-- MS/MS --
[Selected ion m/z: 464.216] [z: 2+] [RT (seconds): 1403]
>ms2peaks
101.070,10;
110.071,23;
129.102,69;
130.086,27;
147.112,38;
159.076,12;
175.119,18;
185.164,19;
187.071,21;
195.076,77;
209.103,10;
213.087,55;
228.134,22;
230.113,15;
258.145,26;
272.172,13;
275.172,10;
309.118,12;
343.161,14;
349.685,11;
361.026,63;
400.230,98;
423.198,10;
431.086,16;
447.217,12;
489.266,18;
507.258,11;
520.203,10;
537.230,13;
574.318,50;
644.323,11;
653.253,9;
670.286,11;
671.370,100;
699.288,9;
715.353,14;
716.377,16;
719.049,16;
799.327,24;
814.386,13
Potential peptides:
1. KEC[Carbamidomethyl]TDFK: 35%
Measured neutral mass: 926.417 Da
Peak annotations:
mz,ion
147.112,y1
670.286,y5
799.327,y6
258.145,b2
129.102,y1-H2O
130.086,y1-NH3
653.253,y5-NH3
309.118,b5-NH3²⁺

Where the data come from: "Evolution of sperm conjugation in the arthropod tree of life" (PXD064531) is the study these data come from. The sample: organism: Cuerna striata; material: spermatostyles (pooled from several males); extract: SDS-PAGE gel slice, in-gel tryptic digest; fraction: gel slice 3. The digestion used trypsin. Acquisition was done on Orbitrap Fusion Lumos.